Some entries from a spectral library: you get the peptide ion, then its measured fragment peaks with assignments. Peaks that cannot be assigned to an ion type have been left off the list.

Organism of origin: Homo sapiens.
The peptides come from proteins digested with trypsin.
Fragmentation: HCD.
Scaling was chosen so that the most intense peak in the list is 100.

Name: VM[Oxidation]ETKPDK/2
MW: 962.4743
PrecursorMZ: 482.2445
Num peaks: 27
129.102 78 y1-18
130.086 18 y1-17
147.113 31 y1
183.113 23 b2-64
185.092 7 int PD-28
212.139 6 int TK-18
213.087 15 int PD
230.150 21 int TK
231.098 7 int ET
247.111 16 b2
259.075 4 int M[Oxidation]E-18
262.140 19 y2
277.085 14 int M[Oxidation]E
312.156 6 b3-64
341.182 21 y3-18
359.193 100 y3
378.133 10 int M[Oxidation]ET
442.229 4 int TKPD
469.277 4 y4-18
487.288 12 y4
541.298 4 b5-64
570.325 4 y5-18
588.335 21 y5
699.368 15 y6-18
717.378 33 y6
800.415 25 y7-64
864.415 15 y7
Certainty: 99%

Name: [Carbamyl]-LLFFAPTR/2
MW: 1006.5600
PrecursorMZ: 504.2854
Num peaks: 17
120.081 45 immonium F
129.102 52 a1
157.097 66 b1
175.119 27 y1
233.164 11 int LF-28
242.186 5 a2
261.158 4 int LF
267.148 5 int FF-28
270.180 44 b2
295.144 5 int FF
356.192 23 y3-17
373.218 25 y3
427.230 11 y4-17
444.255 48 y4
591.321 100 y5
738.388 87 y6
851.479 34 y7
Certainty: 99%

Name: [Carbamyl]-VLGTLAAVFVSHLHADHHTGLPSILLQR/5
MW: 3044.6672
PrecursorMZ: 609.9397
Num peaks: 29
120.081 16 immonium F
143.081 82 b1
175.118 21 y1
242.150 15 int LQ
254.149 43 int LGT-18
256.165 45 b2
272.159 32 int LGT
303.176 40 y2
343.197 16 int GTLA
396.222 30 b4-18
413.759 27 y7^2
416.260 100 y3
509.306 15 b5-18
529.344 98 y4
617.867 19 y11^2
642.431 22 y5
686.394 31 y12^2
711.047 15 y19^3
729.458 21 y6
760.076 36 y20^3
793.097 25 y21^3
816.779 36 y22^3
826.511 86 y7
840.455 48 y23^3
878.143 17 y24^3
996.619 32 y9
1016.539 31 y18^2
1097.664 41 y10
1139.613 15 y20^2
Certainty: 99%